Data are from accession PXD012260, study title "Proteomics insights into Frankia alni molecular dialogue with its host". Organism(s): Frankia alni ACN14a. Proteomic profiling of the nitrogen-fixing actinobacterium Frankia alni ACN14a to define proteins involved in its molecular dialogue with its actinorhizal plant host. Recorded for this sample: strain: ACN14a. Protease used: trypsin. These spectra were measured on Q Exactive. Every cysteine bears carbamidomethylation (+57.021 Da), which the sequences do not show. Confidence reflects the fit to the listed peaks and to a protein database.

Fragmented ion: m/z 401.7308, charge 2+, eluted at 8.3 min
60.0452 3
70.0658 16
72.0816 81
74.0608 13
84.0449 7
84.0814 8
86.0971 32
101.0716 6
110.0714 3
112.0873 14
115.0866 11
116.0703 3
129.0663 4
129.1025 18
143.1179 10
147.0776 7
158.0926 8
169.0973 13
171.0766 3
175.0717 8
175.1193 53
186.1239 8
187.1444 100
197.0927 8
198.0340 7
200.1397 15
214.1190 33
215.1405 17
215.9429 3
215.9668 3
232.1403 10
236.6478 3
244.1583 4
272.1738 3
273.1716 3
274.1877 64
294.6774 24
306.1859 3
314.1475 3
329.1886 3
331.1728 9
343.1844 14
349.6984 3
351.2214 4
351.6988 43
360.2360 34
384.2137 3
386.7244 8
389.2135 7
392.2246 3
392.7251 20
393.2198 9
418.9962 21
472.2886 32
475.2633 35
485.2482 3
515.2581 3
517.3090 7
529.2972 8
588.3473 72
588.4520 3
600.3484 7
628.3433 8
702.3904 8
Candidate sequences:
- SSRPSLR, probability 0.55
- VNLDKGR with an M+1 precursor, probability 0.15
Identified fragments for the first candidate:
y1: 175.1193
imm. L/I: 86.0971
y4: 472.2886
p-H2O²⁺: 392.7251
imm. P: 70.0658
imm. R-NH3: 112.0873
p-NH3²⁺: 393.2198
b3: 331.1728
y1-NH3: 158.0926
b6: 628.3433
b2: 175.0717
a6: 600.3484
a2: 147.0776
b5: 515.2581
y4²⁺: 236.6478
y5-NH3²⁺: 306.1859
b3-NH3: 314.1475
a1: 60.0452
y6-NH3²⁺: 349.6984
Probably co-isolated: TIAKDVR [z=2] - b2 215.1405, y2 274.1877, y3 389.2135, y4 517.3090, b5 529.2972, y5 588.3473